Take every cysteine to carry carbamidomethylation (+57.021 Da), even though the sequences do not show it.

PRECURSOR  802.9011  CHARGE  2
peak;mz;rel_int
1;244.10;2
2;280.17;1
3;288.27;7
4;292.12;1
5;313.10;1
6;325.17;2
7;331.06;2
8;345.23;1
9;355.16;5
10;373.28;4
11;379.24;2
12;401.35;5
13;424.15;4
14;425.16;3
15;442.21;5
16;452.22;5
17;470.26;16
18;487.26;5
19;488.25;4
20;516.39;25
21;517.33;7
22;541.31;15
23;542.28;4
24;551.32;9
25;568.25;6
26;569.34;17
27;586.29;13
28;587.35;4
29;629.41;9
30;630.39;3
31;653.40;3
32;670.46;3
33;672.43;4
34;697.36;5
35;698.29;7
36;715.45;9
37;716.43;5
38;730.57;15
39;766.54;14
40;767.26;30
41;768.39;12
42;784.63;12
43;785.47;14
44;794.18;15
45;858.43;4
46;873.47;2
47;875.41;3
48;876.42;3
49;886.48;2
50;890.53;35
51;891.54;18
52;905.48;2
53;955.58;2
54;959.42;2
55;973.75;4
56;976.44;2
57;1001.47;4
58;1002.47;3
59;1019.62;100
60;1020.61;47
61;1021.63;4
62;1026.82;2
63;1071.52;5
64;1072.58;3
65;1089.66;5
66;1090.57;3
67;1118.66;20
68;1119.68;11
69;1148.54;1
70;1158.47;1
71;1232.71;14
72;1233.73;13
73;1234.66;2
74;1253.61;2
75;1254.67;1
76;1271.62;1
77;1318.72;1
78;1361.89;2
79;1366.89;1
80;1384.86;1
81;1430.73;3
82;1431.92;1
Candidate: VGSENVECTIS[Formyl]ILR
ID confidence: 0.90
Alternative assignments: none in contention
PTMs: formylation on S11; Monoisotopic mass: 1603.7876 Da; Share of listed intensity explained: 70%; From protein: Transcription regulatory protein SNF12 (SNF12, P53628); Position in protein: 286-299; Protein's organism: Saccharomyces cerevisiae; Precursor neutral mass: 1603.788 Da
What each peak is: 288.27 -> y2, 355.16 -> b4-18, 373.28 -> b4, 401.35 -> y3, 470.26 -> b5-17, 487.26 -> b5, 516.39 -> y4, 517.33 -> y4 isotope, 568.25 -> b6-18, 569.34 -> b6-17, 586.29 -> b6, 587.35 -> b6 isotope, 629.41 -> y5, 630.39 -> y5 isotope, 672.43 -> y11-18^2, 697.36 -> b7-18, 698.29 -> b7-17, 715.45 -> b7, 716.43 -> b7 isotope, 730.57 -> y6, 794.18 -> precursor-18^2, 858.43 -> b8-17, 875.41 -> b8, 890.53 -> y7, 891.54 -> y7 isotope, 976.44 -> b9, 1019.62 -> y8, 1020.61 -> y8 isotope, 1071.52 -> b10-18, 1089.66 -> b10, 1090.57 -> b10 isotope, 1118.66 -> y9, 1119.68 -> y9 isotope, 1232.71 -> y10, 1233.73 -> y10 isotope

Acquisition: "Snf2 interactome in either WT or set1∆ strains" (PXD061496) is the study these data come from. Sample organism: Saccharomyces cerevisiae. Recorded for this sample: material: Snf2-GFP affinity purification; extract: GFP nanobody pull-down, in-gel trypsin digest. Cleaved with trypsin. The mass spectrometer was Orbitrap Fusion. The fragment scans are low resolution (about ±0.5 m/z).